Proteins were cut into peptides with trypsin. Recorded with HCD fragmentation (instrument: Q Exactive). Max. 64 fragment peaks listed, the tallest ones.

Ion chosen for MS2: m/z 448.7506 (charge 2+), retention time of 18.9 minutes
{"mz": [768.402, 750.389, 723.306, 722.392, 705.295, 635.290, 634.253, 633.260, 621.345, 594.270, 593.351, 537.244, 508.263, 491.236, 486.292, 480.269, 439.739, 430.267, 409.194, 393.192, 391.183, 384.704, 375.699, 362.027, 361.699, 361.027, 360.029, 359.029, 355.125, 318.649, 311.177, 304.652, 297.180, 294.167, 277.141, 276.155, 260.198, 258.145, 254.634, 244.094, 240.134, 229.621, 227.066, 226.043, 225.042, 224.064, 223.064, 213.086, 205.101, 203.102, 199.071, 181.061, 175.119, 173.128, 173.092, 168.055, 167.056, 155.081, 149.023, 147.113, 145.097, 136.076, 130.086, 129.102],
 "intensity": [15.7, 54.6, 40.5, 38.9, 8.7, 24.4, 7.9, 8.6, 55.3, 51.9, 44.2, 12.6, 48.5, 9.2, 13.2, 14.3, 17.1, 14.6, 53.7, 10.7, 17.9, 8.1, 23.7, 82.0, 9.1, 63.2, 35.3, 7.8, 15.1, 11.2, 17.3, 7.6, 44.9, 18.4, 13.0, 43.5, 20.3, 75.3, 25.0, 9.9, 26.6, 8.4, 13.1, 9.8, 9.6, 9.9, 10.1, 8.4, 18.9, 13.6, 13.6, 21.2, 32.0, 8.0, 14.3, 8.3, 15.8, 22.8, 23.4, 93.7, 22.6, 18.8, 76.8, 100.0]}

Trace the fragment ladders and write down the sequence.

The uncharged mass of the precursor at m/z 448.7506 (2+) is 895.487 Da.

b ions, from the N-terminus, starting at a proton (1.007):
b2 294.167: +293.160 = a gap that may be H + R (this step gives no order)
b3 409.194: +115.027 = D
b4 508.263: +99.069 = V
b5 621.345: +113.082 = L/I
b6 750.389: +129.044 = E
From the end of the b ladder to the whole peptide (MH+, less water): 128.09 = K

The steps fix <gap 293.160>DVLEK, where a mass stands for residues that they leave open. Each L may be isoleucine.

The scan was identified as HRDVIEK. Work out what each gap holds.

293.160 Da is HR, whose residues add up to 293.160.
Calculated mass 895.488 Da; observed 895.487 Da.

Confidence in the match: good
Peak annotations:
y1 +K	147.113
y2 +E	276.155
b2 +HR	294.167
b3 +D	409.194
b4 +V	508.263
b4^2	254.634
b5 +I	621.345
b5^2	311.177
b6 +E	750.389
b6^2	375.699
y1-H2O	129.102
y1-NH3	130.086
y2-H2O	258.145
b2-NH3	277.141
b3-H2O	391.183
b4-NH3	491.236
a4	480.269
a5	593.351
a6	722.392
Looks chimeric with: ATEGSGSMR [z=2] - b2 173.092, y1 175.119, y3 393.192, y5 537.244, y6 594.270, y7 723.306